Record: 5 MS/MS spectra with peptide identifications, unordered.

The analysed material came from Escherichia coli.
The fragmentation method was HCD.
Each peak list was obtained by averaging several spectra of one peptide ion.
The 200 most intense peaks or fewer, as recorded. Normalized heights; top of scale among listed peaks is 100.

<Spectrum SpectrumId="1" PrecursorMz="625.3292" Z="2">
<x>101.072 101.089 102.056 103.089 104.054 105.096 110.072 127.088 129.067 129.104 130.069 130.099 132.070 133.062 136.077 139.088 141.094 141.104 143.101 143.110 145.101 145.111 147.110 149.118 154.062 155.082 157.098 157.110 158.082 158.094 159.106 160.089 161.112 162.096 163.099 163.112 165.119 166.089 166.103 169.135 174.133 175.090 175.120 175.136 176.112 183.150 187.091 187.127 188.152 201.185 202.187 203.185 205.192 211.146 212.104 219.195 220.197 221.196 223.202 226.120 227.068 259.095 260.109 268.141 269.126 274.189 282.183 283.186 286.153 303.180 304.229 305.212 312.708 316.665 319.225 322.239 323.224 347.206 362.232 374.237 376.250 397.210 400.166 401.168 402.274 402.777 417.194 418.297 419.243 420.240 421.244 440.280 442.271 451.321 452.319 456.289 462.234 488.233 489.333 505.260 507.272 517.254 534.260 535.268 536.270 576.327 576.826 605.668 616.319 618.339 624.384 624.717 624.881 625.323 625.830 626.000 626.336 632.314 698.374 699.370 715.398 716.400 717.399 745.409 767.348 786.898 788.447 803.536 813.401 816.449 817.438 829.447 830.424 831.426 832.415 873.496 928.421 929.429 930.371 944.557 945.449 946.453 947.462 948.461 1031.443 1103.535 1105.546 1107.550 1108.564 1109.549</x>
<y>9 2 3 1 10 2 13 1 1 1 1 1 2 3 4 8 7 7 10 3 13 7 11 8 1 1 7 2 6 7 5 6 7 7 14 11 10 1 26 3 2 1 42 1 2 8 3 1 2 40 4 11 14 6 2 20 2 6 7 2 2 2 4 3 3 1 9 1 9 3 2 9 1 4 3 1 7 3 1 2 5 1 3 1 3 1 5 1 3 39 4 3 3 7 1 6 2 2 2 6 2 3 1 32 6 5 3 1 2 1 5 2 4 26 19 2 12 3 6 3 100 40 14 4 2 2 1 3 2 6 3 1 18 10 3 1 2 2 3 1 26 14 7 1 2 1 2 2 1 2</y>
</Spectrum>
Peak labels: 175.120 is y1 +R, 303.180 is y2 +Q, 505.260 is y4 +AM, 618.339 is y5 +L, 715.398 is y6 +P, 830.424 is y7 +D, 420.240 is b1 +[iTRAQ8plex]-N[Deamidated], 535.268 is b2 +D, 745.409 is b4 +PL, 816.449 is b5 +A, 157.110 is y1-H2O, 158.094 is y1-NH3, 286.153 is y2-NH3, 417.194 is y3-NH3, 488.233 is y4-NH3, 698.374 is y6-NH3, 813.401 is y7-NH3, 517.254 is b2-H2O, 507.272 is a2, 788.447 is a5, 282.183 is internal-PLA, 397.210 is internal-DPLA, 101.072 is imm. Q, 104.054 is imm. M, 305.212 is whole tag, 283.186 is internal-PLA M+1, 421.244 is b1 M+1, 536.270 is b2 M+1, 699.370 is y6-NH3 M+1, 716.400 is y6 M+1, 717.399 is y6 M+2, 831.426 is y7 M+1
Top candidate: [iTRAQ8plex]-N[Deamidated]DPLAMQR
Conf.: almost certain, 99%
Monoisotopic mass: 1248.6439 Da | Backbone bonds with an ion: 7 of 7 | Species: Escherichia coli

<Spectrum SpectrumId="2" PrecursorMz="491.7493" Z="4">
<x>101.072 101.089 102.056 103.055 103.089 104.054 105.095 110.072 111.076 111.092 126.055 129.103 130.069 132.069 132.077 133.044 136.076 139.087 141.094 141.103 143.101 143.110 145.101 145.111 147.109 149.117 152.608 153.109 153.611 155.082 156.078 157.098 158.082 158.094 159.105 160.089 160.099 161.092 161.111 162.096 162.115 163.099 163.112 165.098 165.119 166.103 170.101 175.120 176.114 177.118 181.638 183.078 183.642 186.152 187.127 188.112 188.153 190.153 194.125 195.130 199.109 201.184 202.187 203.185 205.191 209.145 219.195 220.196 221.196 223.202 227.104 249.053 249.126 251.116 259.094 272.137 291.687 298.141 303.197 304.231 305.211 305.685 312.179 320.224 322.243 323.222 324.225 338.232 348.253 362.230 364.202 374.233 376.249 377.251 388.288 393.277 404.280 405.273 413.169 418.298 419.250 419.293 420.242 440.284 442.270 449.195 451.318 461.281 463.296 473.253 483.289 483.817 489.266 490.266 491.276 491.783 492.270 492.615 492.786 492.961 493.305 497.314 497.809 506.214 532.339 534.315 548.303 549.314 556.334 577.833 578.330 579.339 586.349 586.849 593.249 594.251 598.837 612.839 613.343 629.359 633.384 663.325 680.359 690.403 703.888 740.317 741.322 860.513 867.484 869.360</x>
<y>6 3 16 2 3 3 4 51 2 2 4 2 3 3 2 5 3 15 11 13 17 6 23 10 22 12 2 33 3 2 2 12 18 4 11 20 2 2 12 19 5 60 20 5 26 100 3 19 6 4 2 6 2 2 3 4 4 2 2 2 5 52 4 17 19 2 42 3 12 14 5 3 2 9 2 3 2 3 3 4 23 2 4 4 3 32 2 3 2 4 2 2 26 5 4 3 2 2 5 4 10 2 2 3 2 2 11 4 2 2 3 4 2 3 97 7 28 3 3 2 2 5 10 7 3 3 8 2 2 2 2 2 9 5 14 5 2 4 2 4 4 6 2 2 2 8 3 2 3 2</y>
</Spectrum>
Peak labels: 175.120 is y1 +R, 449.195 is y3 +C[Carbamidomethyl]N, 506.214 is y4 +G, 593.249 is y5 +S, 740.317 is y6 +F, 869.360 is y7 +E, 419.250 is b1 +[iTRAQ8plex]-N, 548.303 is b2 +E, 663.325 is b3 +D, 612.839 is b5²⁺ +K[iTRAQ8plex]E, 158.094 is y1-NH3, 272.137 is y2-NH3, 102.056 is imm. E, 133.044 is imm. C(cam), 305.211 is whole tag, 549.314 is b2 M+1, 594.251 is y5 M+1, 613.343 is b5²⁺ M+1, 741.322 is y6 M+1
Top candidate: [iTRAQ8plex]-NEDK[iTRAQ8plex]EFSGC[Carbamidomethyl]NR
Conf.: highly likely, 90%
Monoisotopic mass: 1962.9679 Da | Backbone bonds with an ion: 9 of 10 | Species: Escherichia coli

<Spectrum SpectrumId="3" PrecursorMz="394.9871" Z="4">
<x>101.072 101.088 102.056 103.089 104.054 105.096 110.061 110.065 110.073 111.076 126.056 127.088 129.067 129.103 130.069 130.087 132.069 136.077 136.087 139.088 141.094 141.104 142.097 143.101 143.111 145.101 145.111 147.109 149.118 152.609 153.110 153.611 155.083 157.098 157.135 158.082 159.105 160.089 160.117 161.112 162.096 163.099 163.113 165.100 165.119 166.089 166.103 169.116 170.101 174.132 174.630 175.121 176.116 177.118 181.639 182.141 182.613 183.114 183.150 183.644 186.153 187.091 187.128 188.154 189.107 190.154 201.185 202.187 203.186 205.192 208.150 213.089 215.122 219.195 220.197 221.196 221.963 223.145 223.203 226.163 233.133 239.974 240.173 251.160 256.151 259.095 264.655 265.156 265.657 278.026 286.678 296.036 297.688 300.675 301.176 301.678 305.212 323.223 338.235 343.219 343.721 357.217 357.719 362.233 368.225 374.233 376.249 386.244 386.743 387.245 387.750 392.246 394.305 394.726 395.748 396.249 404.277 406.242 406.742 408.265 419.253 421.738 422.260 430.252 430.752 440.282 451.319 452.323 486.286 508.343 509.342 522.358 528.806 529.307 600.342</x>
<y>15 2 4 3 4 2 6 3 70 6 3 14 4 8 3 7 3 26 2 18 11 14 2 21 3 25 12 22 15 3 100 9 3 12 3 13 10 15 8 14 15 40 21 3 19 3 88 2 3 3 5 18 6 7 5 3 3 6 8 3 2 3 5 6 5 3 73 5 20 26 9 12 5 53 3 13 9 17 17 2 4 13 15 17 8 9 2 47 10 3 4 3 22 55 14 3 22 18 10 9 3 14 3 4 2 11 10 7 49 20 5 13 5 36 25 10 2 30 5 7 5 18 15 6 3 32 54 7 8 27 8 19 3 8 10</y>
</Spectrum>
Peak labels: 451.319 is y1 +K[iTRAQ8plex], 226.163 is y1²⁺, 508.343 is y2 +G, 392.246 is b1 +[iTRAQ8plex]-S, 529.307 is b2 +H, 265.156 is b2²⁺, 600.342 is b3 +A, 300.675 is b3²⁺, 357.217 is b4²⁺ +I, 421.738 is b5²⁺ +E, 256.151 is b2-H2O²⁺, 101.072 is imm. Q, 102.056 is imm. E, 110.073 is imm. H, 305.212 is whole tag, 111.076 is imm. H M+1, 265.657 is b2²⁺ M+1, 301.176 is b3²⁺ M+1, 301.678 is b3²⁺ M+2, 357.719 is b4²⁺ M+1, 452.323 is y1 M+1, 509.342 is y2 M+1
Top candidate: [iTRAQ8plex]-SHAIEQVGK[iTRAQ8plex]
Conf.: almost certain, 99%
Monoisotopic mass: 1575.9194 Da | Backbone bonds with an ion: 7 of 8 | Species: Escherichia coli

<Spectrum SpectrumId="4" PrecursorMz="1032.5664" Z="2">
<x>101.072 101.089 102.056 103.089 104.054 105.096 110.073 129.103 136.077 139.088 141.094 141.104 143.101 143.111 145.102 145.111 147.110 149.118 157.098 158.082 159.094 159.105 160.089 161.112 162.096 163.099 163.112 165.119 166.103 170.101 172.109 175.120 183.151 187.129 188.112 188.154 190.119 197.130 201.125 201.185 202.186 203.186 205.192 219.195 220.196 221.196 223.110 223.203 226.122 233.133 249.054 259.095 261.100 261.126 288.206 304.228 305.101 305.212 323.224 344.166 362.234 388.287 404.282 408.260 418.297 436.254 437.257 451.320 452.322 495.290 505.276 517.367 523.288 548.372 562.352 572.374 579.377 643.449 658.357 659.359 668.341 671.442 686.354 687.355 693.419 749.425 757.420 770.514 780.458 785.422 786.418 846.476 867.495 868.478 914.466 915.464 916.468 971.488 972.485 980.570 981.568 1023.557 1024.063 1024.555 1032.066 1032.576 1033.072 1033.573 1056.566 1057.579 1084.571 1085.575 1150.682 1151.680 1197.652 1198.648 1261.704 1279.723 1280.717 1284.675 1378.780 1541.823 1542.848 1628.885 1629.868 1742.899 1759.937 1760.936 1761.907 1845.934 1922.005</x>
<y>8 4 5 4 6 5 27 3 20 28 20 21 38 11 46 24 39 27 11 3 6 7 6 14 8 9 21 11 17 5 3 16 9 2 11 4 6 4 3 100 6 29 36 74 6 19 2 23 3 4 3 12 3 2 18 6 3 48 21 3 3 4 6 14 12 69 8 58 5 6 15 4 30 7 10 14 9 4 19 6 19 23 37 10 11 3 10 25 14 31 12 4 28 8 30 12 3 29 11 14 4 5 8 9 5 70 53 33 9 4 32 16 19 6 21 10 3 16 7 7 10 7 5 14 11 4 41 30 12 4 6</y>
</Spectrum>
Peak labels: 451.320 is y1 +K[iTRAQ8plex], 579.377 is y2 +Q, 693.419 is y3 +N, 780.458 is y4 +S, 867.495 is y5 +S, 980.570 is y6 +L, 1150.682 is y8 +GL, 1279.723 is y9 +E, 1378.780 is y10 +V, 1628.885 is y12 +SY, 436.254 is b1 +[iTRAQ8plex]-M, 523.288 is b2 +S, 686.354 is b3 +Y, 785.422 is b4 +V, 914.466 is b5 +E, 971.488 is b6 +G, 1084.571 is b7 +L, 1197.652 is b8 +L, 1284.675 is b9 +S, 562.352 is y2-NH3, 1261.704 is y9-H2O, 505.276 is b2-H2O, 668.341 is b3-H2O, 408.260 is a1, 495.290 is a2, 658.357 is a3, 757.420 is a4, 1056.566 is a7, 1023.557 is precursor-H2O²⁺, 1024.063 is precursor-NH3²⁺, 1032.576 is precursor²⁺, 101.072 is imm. Q, 102.056 is imm. E, 104.054 is imm. M, 136.077 is imm. Y, 305.212 is whole tag, 437.257 is b1 M+1, 452.322 is y1 M+1, 659.359 is a3 M+1, 687.355 is b3 M+1, 786.418 is b4 M+1, 915.464 is b5 M+1, 916.468 is b5 M+2, 972.485 is b6 M+1, 981.568 is y6 M+1, 1024.555 is precursor-NH3²⁺ M+1, 1033.072 is precursor²⁺ M+1, 1033.573 is precursor²⁺ M+2, 1057.579 is a7 M+1, 1085.575 is b7 M+1, 1151.680 is y8 M+1, 1198.648 is b8 M+1, 1280.717 is y9 M+1, 1629.868 is y12 M+1
Top candidate: [iTRAQ8plex]-MSYVEGLLSSNQK[iTRAQ8plex]
Conf.: almost certain, 99%
Monoisotopic mass: 2063.1182 Da | Backbone bonds with an ion: 12 of 12 | Species: Escherichia coli

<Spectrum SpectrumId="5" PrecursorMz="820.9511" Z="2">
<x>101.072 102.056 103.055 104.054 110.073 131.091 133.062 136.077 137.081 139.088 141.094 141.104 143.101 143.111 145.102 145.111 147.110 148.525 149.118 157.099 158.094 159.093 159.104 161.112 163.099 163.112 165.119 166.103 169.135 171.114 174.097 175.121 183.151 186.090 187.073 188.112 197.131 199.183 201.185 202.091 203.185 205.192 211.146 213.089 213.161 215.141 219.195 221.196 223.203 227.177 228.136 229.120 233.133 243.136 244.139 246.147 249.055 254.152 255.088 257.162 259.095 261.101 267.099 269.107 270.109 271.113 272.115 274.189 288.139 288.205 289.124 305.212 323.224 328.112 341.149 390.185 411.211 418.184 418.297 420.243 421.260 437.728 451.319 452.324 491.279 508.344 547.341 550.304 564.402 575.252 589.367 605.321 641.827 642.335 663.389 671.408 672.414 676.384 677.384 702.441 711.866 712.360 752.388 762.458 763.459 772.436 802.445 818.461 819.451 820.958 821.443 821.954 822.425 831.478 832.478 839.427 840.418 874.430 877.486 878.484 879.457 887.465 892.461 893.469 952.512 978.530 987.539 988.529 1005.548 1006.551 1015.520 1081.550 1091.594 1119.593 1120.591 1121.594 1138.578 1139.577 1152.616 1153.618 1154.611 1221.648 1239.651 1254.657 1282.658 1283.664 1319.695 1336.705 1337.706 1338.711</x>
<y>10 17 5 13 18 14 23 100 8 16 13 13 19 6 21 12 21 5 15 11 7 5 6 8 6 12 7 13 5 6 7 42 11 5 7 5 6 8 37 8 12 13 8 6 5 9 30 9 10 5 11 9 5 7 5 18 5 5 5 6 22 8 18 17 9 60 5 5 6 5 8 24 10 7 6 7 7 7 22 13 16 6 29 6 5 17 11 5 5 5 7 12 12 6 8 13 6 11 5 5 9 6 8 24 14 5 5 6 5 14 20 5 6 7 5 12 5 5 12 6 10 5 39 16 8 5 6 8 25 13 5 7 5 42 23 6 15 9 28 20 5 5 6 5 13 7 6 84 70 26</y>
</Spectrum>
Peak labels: 175.121 is y1 +R, 274.189 is y2 +V, 421.260 is y3 +F, 550.304 is y4 +E, 663.389 is y5 +L, 762.458 is y6 +V, 877.486 is y7 +D, 1005.548 is y8 +Q, 1152.616 is y9 +F, 1239.651 is y10 +S, 879.457 is b5, 978.530 is b6 +V, 158.094 is y1-NH3, 257.162 is y2-NH3, 987.539 is y8-H2O, 988.529 is y8-NH3, 1221.648 is y10-H2O, 820.958 is precursor²⁺, 101.072 is imm. Q, 102.056 is imm. E, 305.212 is whole tag, 763.459 is y6 M+1, 878.484 is y7 M+1, 1006.551 is y8 M+1, 1153.618 is y9 M+1, 1154.611 is y9 M+2
Top candidate: [iTRAQ8plex]-PSFQDVLEFVR
Conf.: highly likely, 90%
Monoisotopic mass: 1639.8877 Da | Backbone bonds with an ion: 10 of 10 | Species: Escherichia coli